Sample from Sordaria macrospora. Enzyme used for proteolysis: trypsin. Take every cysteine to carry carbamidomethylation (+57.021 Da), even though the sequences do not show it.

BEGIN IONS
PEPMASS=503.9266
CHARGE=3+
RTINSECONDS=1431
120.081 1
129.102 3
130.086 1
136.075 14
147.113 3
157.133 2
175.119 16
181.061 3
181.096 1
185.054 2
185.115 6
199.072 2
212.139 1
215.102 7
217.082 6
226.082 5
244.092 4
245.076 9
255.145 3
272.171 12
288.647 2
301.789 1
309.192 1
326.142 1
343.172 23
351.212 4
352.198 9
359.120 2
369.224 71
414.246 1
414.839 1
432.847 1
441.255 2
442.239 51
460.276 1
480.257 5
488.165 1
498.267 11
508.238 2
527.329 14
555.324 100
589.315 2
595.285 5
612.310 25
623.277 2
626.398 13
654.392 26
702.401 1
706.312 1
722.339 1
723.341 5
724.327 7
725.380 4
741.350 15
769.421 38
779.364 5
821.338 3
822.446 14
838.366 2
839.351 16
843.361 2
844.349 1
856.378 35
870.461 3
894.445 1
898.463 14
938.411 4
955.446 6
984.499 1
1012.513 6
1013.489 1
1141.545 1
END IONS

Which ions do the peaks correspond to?
175.12 = y1; 272.17 = y2; 369.22 = y3; 185.12 = y3^2+; 498.27 = y4; 612.31 = y5; 741.35 = y6; 856.38 = y7; 955.45 = y8; 343.17 = b3; 442.24 = b4; 555.32 = b5; 654.39 = b6; 769.42 = b7; 898.46 = b8; 1012.51 = b9; 1141.55 = b10; 255.15 = y2-NH3; 351.21 = y3-H2O; 352.20 = y3-NH3; 480.26 = y4-H2O; 595.29 = y5-NH3; 723.34 = y6-H2O; 724.33 = y6-NH3; 838.37 = y7-H2O; 839.35 = y7-NH3; 938.41 = y8-NH3; 326.14 = b3-NH3; 414.25 = a4; 527.33 = a5; 626.40 = a6; 870.46 = a8; 215.10 = int. DV; 217.08 = int. DE-CO; 226.08 = int. EN-H2O; 244.09 = int. EN; 245.08 = int. DE; 359.12 = int. DEN; 488.17 = int. DENE

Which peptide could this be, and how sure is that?
RADVLVDENEPPR
Est. probability: 0.99